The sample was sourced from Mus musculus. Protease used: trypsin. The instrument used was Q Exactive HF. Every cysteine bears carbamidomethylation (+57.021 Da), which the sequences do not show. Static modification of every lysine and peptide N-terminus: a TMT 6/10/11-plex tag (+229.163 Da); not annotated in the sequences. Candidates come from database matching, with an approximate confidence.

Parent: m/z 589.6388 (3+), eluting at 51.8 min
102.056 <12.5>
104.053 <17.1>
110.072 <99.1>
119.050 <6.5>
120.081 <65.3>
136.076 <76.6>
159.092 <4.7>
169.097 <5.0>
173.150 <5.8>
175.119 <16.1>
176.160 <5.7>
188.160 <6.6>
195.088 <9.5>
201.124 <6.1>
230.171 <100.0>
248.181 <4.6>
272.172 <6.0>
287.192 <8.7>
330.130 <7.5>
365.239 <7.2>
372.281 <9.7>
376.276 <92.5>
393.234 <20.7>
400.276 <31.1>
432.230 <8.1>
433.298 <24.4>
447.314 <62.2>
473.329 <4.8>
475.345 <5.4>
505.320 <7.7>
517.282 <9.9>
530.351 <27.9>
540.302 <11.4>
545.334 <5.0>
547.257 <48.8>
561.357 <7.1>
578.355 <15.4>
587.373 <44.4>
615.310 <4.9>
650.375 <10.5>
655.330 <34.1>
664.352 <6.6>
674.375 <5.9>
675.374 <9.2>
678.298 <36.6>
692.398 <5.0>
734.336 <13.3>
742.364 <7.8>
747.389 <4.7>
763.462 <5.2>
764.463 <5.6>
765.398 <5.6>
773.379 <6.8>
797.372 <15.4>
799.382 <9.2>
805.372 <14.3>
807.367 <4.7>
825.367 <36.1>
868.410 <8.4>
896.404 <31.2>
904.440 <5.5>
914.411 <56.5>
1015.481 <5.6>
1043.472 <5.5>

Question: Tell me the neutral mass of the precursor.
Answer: The value is 1765.895 Da, the product of (m/z − 1.00728) and 3.

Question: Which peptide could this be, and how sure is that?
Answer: SDDMFAFHGPGK - 99%

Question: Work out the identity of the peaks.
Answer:
mz,ion
230.171,cleaved tag
110.072,H immonium
376.276,y1
120.081,F immonium
547.257,b3
587.373,y4
678.298,b4
825.367,b5
896.404,b6
530.351,y3
433.298,y2
104.053,M immonium
797.372,a5
195.088,HG internal
868.410,a6
432.230,b2
1015.481,a7
1043.472,b7
Probably co-isolated: YFDSGDYNMAK [z=3] - y2 447.314, b2 540.302, y3 578.355, b3 655.330, y4 692.398, b4 742.364, b5 799.382, b6 914.411